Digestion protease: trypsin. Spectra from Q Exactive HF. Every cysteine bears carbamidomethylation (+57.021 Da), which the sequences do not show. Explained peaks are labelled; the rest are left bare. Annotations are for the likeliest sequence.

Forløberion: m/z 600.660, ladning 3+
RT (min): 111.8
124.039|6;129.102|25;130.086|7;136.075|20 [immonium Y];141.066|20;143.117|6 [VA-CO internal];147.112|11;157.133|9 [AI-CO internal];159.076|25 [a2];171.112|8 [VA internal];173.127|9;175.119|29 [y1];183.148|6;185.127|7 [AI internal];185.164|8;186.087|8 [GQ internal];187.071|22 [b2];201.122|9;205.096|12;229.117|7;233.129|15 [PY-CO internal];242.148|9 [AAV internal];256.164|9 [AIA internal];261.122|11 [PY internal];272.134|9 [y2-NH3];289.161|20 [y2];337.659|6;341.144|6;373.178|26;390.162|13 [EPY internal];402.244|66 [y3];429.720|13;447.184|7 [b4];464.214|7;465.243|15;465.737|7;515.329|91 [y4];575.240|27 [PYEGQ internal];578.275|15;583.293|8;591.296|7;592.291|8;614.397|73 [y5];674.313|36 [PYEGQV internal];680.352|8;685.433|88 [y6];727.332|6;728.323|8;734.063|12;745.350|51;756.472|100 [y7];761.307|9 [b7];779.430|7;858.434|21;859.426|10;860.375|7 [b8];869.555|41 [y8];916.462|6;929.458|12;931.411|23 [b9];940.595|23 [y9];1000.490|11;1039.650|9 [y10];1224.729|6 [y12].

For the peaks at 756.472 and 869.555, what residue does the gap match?
It works out to 113.083, which fits leucine or isoleucine (L/I) (residue mass 113.084).

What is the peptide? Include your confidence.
{"GEPYEGQVAIAAVILNR": "99%"}

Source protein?
Spore cortex-lytic enzyme (BATR1942_09345, A0ABM5LYN7), residues 210 to 226.